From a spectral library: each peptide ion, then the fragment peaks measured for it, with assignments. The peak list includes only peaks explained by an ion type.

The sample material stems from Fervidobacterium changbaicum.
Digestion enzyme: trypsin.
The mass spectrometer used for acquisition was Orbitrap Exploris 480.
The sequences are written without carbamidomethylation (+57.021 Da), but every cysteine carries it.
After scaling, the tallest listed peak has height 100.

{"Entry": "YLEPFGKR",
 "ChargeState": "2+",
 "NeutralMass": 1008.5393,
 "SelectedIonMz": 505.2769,
 "mz": [120.08,136.08,175.12,249.16,277.15,302.68,358.20,360.24,507.30,604.36,715.38,733.40,846.48],
 "intensity": [6,100,18,54,22,9,13,8,4,57,5,27,8],
 "assignment": ["Imm-F","Imm-Y","y1","a2","b2","y5^2","y6-18^2","y3","y4","y5","y6-18","y6","y7"]}
Reliability: 99%

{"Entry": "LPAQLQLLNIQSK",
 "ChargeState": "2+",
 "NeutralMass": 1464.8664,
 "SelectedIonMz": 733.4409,
 "mz": [129.10,130.09,141.10,147.11,169.10,183.15,200.10,211.14,228.13,234.14,242.15,282.18,297.15,344.19,345.18,362.20,382.24,410.24,475.29,538.30,589.33,651.38,668.39,676.90,702.41,764.46,815.50,877.55,926.54,943.56,991.59,1056.64,1104.67,1184.70,1255.73],
 "intensity": [23,13,13,24,20,97,23,81,23,55,13,24,100,17,21,28,20,65,22,11,37,31,16,40,46,28,48,11,29,54,25,66,12,24,34],
 "assignment": ["y1-18","y1-17","int. PA-28","y1","int. PA","a2","int. AQ","b2","int. LN","y2","int. QL","b3","int. PAQ","y3-18","y3-17","y3","a4","b4","y4","int. PAQLQ","y5","b6","y12-17^2","y12^2","y6","b7","y7","b8","y8-17","y8","b9","y9","b10","y10","y11"]}
Reliability: 99%

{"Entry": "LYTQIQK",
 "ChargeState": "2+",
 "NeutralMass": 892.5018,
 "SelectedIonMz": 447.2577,
 "mz": [129.10,130.09,136.08,147.11,230.11,242.15,249.16,257.16,258.14,275.17,277.15,325.18,343.20,375.17,388.26,393.18,488.25,499.29,516.31,600.34,617.36,762.41,763.39,780.43],
 "intensity": [37,9,100,15,26,8,51,10,16,14,10,3,8,6,15,5,3,4,6,2,47,8,10,18],
 "assignment": ["y1-18","y1-17","Imm-Y","y1","int. TQ","int. QI","a2","y2-18","y2-17","y2","b2","int. TQI-18","int. TQI","int. YTQ-18","y3","int. YTQ","b4-18","y4-17","y4","y5-17","y5","y6-18","y6-17","y6"]}
Reliability: 99%